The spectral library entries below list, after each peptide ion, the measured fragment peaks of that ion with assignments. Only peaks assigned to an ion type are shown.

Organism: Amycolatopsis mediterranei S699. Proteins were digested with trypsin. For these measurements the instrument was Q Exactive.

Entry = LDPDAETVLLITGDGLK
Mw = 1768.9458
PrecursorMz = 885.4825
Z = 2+
# m/z,Relative,Ion
201.123,17.60,a2
213.087,70.90,internal DP
229.118,16.27,b2
284.123,48.00,internal PDA
317.220,29.00,y3
413.167,71.88,internal PDAE
489.266,25.02,y5
514.210,16.48,internal PDAET
590.315,80.71,y6
703.393,82.71,y7
771.424,16.42,y15 2+
816.482,74.02,y8
929.561,100.00,y9
1028.632,61.23,y10
1129.676,76.66,y11
1258.718,17.20,y12
1329.755,17.27,y13
1330.764,18.46,y13 isotope
Confidence: 99%